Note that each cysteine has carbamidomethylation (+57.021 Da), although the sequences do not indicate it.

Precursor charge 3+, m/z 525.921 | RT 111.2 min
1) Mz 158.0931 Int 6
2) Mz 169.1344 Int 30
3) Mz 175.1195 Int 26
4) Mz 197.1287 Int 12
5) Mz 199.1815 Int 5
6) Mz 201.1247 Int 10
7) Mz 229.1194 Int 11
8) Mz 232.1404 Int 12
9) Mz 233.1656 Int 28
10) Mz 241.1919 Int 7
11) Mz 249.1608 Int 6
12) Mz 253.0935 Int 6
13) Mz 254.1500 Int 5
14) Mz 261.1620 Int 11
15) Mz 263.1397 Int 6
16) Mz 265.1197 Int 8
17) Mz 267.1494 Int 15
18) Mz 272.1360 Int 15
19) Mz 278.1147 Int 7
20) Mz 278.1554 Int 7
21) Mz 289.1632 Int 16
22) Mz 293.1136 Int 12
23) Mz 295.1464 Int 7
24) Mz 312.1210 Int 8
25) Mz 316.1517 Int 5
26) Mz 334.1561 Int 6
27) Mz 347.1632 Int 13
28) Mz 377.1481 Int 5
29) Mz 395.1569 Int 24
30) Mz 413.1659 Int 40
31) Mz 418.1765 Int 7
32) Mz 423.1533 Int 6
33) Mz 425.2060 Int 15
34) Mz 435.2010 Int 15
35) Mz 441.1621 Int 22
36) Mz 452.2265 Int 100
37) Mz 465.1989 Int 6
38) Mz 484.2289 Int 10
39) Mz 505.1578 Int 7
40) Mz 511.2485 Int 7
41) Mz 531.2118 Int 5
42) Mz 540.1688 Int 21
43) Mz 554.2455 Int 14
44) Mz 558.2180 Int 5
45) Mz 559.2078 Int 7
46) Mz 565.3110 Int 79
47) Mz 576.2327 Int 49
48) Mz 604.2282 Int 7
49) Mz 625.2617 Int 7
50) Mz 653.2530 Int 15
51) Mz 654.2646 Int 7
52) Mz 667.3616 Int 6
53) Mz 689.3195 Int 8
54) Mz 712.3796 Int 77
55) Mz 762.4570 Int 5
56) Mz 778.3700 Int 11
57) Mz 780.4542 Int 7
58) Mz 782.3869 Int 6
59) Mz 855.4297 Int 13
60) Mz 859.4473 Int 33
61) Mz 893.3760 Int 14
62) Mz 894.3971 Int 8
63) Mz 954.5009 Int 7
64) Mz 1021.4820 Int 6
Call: YEN[-17.0265]DVLFFIYNR
Est. probability: 0.70
Competing matches: -
Labelled peaks: y3 (452.2265), y4 (565.3110), y5 (712.3796), a5 (576.2327), y6 (859.4473), internal LF-CO (233.1656), y1 (175.1195), internal EN[-17.0265]DV (441.1621), y2 (289.1632), y2-NH3 (272.1360), internal FF-CO (267.1494), internal N[-17.0265]DVL (425.2060), y3-NH3 (435.2010), b2 (293.1136), internal LF (261.1620), internal N[-17.0265]DV (312.1210), a2 (265.1197), internal FF (295.1464), b4 (505.1578), b5 (604.2282), internal YN (278.1147), y1-NH3 (158.0931)

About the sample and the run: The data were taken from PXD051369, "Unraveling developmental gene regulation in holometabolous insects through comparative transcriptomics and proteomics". The sample analysed here came from Bombyx mori. Recorded for this sample: material: whole animal; time: pupa, day 3 post-pupation; stage: pupa. Cleaved with trypsin. The instrument in this experiment was Orbitrap Exploris 480; ions were fragmented by HCD.